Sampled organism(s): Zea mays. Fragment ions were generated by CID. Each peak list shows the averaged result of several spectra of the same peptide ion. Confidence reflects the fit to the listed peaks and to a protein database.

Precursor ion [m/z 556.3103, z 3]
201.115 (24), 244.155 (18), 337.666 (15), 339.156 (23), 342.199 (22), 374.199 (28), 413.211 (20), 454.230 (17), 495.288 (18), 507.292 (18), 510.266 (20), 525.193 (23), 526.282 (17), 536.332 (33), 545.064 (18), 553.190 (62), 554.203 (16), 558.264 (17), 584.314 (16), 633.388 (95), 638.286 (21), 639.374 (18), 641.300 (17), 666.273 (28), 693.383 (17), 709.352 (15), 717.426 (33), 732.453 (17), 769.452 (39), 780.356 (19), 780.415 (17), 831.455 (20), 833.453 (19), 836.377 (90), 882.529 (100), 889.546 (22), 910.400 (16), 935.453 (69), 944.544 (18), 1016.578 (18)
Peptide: DENGHIIGVVPLYLK (high, 90%)
Modifications: none | Elemental formula: C77H123N19O22 | Calculated mass: 1665.9090 Da | Backbone bonds with an ion: 6 of 14 | Order not shown by the fragments: D1-H5, I7-G8, L12-K15
Labelled peaks: 633.388 is y5, 836.377 is b8, 935.453 is b9, 553.190 is b5, 536.332 is y4, 666.273 is b6, 374.199 is int. PLY, 525.193 is a5, 638.286 is a6, 732.453 is y6, 554.203 is b5 M+1